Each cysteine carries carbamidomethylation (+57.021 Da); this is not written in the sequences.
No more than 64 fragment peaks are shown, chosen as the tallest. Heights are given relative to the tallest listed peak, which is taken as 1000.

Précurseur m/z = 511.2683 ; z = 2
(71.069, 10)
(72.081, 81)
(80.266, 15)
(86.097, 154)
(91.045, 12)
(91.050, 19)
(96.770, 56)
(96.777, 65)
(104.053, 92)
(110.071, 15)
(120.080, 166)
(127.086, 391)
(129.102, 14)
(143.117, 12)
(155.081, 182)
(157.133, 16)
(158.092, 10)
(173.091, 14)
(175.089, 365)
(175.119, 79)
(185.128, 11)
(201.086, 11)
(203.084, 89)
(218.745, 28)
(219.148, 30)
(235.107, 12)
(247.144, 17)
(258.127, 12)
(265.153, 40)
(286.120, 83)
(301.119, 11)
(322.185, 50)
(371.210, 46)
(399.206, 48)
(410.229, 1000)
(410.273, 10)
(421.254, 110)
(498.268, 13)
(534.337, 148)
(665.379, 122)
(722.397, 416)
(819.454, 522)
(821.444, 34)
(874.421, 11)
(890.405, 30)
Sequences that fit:
#1 AMPGMLVFR | firm
Modified residues: none
Elemental formula: C46H76N12O10S2
Monoisotopic mass: 1020.5249 Da
Mass error: -2.8 ppm
Cleavages seen: 7 of 8
Precursor neutral mass: 1020.522 Da
Fragment annotation: 175.119 = y1, 322.185 = y2, 421.254 = y3, 534.337 = y4, 665.379 = y5, 722.397 = y6, 819.454 = y7, 410.229 = y7 2+, 203.084 = b2, 158.092 = y1-NH3, 175.089 = a2, 127.086 = int PG-CO, 155.081 = int PG, 219.148 = int VF-CO, 247.144 = int VF, 286.120 = int MPG, 399.206 = int PGML, 72.081 = V immonium, 86.097 = L/I immonium, 104.053 = M immonium, 120.080 = F immonium

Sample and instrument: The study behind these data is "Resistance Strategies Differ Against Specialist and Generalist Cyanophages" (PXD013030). Conditions of this sample: organism: Synechococcus; treatment: cyanophage infection. Enzyme used for proteolysis: trypsin. Instrument: Q Exactive, HCD.